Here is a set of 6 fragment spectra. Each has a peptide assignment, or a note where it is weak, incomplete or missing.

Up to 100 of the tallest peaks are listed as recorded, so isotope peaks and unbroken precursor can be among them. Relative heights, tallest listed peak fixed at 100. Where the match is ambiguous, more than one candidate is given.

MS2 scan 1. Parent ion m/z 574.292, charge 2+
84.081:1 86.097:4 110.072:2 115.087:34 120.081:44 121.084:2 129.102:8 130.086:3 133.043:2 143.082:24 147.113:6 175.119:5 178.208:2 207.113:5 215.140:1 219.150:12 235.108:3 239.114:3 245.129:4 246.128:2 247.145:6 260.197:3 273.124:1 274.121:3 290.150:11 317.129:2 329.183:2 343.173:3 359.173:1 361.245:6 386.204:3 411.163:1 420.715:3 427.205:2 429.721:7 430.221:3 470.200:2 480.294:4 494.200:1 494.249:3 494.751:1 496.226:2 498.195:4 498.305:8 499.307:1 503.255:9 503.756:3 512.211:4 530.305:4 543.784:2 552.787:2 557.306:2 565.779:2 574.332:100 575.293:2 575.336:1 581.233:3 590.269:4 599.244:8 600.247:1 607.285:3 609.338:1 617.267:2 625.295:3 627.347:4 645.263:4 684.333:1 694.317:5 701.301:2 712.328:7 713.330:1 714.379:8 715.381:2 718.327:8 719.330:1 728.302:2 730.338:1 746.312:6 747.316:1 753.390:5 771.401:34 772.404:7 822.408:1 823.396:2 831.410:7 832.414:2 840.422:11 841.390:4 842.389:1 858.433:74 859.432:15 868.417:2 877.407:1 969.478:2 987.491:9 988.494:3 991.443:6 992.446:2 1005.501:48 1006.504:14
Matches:
1. [+42.0106]-VFSGSEHTLK isolated at M+1, 0.90
Explained intensity: 52%; Bond coverage: 9 of 9; Stretches of unproven order: none
Explained peaks: 858.433 y8, 1005.501 y9, 120.081 imm(F), 771.401 y7, 859.432 y8 iso1, 1006.504 y9 iso1, 840.422 y8-18, 503.255 y9^2+, 987.491 y9-18, 498.305 y4, 129.102 y1-18, 714.379 y6, 429.721 y8^2+, 772.404 y7 iso1, 147.113 y1, 361.245 y3, 207.113 int(FS-28), 753.390 y7-18, 86.097 imm(L/I), 480.294 y4-18, 627.347 y5, 988.494 y9-18 iso1, 260.197 y2, 130.086 y1-17, 430.221 y8^2+ iso1, 386.204 y7^2+, 494.249 y9-18^2+, 503.756 y9^2+ iso1, 235.108 int(FS), 239.114 int(HT), 420.715 y8-18^2+, 110.072 imm(H), 715.381 y6 iso1, 121.084 imm(F) iso1, 84.081 imm(K-17), 494.751 y9-18^2+ iso1, 499.307 y4 iso1, 215.140 int(TL), 609.338 y5-18, 411.163 int(GSEH)

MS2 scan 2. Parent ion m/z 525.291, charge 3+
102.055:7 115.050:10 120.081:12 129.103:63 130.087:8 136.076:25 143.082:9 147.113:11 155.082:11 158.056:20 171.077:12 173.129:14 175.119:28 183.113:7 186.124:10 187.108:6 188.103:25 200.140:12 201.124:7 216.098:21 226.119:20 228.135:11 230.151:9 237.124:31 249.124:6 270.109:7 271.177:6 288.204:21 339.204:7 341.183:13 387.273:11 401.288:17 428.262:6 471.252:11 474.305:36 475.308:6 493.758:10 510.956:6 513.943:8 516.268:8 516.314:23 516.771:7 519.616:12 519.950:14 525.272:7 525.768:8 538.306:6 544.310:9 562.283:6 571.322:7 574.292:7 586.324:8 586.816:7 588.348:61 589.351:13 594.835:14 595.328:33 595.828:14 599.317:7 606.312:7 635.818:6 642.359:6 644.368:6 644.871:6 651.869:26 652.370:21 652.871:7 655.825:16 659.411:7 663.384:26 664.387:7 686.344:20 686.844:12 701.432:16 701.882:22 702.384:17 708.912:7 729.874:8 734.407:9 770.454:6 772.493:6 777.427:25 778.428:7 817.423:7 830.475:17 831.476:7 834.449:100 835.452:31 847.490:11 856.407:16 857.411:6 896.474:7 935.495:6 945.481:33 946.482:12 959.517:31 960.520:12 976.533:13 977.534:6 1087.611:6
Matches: not identified

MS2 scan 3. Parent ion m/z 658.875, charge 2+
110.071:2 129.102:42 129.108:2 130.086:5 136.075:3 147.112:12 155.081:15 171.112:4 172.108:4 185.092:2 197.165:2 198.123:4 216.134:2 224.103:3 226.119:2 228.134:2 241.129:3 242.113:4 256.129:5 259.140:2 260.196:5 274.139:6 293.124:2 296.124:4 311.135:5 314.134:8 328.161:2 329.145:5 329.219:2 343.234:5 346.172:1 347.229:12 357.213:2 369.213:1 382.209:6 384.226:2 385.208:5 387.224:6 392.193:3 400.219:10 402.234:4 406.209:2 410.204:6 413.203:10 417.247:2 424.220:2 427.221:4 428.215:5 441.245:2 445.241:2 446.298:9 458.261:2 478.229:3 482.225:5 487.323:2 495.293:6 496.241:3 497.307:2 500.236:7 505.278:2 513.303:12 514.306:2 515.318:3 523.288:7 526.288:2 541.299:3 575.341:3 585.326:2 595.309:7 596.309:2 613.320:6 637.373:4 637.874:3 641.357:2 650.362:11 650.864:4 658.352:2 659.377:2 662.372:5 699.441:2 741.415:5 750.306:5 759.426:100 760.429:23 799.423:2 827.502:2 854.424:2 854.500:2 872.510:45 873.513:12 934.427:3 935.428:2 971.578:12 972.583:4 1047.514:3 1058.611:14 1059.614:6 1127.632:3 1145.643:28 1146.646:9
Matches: unassigned

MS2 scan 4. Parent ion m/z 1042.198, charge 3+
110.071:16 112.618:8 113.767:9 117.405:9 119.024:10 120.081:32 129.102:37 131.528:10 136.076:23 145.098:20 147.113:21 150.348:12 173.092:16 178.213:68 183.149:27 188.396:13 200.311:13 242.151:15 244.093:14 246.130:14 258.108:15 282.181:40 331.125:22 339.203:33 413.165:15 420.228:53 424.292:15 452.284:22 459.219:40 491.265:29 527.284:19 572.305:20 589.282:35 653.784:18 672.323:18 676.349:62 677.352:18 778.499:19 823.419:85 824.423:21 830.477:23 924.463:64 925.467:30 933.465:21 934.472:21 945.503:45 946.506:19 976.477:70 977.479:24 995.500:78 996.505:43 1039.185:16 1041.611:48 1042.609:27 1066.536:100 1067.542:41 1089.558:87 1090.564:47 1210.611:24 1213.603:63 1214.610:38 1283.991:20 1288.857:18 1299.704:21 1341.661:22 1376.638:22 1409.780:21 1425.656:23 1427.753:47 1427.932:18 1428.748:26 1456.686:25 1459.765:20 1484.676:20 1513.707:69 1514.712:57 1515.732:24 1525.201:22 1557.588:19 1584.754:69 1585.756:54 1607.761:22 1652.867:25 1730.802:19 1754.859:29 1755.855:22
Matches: not identified

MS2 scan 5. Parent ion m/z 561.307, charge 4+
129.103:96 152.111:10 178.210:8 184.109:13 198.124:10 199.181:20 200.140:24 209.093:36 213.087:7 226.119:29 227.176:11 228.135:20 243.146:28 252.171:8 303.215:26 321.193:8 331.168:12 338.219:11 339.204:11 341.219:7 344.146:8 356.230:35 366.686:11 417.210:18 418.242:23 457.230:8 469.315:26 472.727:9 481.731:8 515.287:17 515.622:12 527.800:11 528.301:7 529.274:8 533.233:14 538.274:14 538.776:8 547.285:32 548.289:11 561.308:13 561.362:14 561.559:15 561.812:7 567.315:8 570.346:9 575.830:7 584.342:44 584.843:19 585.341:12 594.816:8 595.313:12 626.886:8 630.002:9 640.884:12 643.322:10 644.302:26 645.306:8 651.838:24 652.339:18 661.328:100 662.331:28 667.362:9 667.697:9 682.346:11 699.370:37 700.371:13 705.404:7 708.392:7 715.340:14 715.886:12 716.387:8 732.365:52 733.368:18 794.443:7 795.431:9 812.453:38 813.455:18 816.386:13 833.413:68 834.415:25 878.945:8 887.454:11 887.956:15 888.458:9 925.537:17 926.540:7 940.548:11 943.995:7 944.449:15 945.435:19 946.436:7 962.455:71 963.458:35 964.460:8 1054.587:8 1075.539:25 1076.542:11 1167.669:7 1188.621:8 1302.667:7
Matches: not identified

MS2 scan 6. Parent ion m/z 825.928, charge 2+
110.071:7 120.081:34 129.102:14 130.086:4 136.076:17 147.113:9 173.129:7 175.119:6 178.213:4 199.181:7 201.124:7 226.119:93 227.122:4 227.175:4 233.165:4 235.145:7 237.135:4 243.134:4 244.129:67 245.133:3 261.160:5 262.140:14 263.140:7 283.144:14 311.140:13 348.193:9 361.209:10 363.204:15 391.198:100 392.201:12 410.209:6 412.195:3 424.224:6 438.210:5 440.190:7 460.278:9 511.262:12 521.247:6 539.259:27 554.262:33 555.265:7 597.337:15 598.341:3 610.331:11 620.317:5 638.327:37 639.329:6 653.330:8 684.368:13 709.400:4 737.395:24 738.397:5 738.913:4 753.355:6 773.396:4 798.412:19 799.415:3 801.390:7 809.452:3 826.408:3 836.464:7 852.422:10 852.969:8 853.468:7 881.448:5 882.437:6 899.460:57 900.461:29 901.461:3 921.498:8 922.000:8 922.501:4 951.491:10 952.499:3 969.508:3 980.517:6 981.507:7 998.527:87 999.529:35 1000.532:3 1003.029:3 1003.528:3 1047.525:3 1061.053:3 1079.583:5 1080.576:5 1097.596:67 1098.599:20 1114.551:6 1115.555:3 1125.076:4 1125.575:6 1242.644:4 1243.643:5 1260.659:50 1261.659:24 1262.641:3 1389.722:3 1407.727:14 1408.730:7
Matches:
1. [+42.0106]-SLFYVVTNSHVVDK isolated at M+1, 0.99
Explained intensity: 65%; Bond coverage: 12 of 13; Stretches of unproven order: S1-L2
Explained peaks: 391.198 y7-17^2+, 998.527 y9, 244.129 y2-18, 1097.596 y10, 899.460 y8, 1260.659 y11, 999.529 y9 iso1, 120.081 imm(F), 900.461 y8 iso1, 1261.659 y11 iso1, 1098.599 y10 iso1, 798.412 y7, 136.076 imm(Y), 597.337 y5, 129.102 y1-18, 283.144 int(FY-28), 1407.727 y12, 262.140 y2, 684.368 y6, 311.140 int(FY), 361.209 y3, 147.113 y1, 460.278 y4, 440.190 int(TNSH), 235.145 int(YV-28), 263.140 int(YV), 201.124 int(VT), 173.129 int(VT-28), 110.071 imm(H), 1408.730 y12 iso1, 981.507 y9-17, 980.517 y9-18, 410.209 int(FYV), 424.224 int(LFY), 882.437 y8-17, 1243.643 y11-17, 1080.576 y10-17, 438.210 int(NSHV), 1079.583 y10-18, 261.160 int(LF), 881.448 y8-18, 233.165 int(LF-28), 1242.644 y11-18, 237.135 int(HV), 130.086 y1-17, 243.134 b2, 901.461 y8 iso2, 1389.722 y12-18, 245.133 y2-18 iso1, 598.341 y5 iso1, 1262.641 y11 iso2, 1000.532 y9 iso2, 799.415 y7 iso1

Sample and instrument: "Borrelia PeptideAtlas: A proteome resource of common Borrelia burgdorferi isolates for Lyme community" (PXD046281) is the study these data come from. Sample species: Borreliella burgdorferi.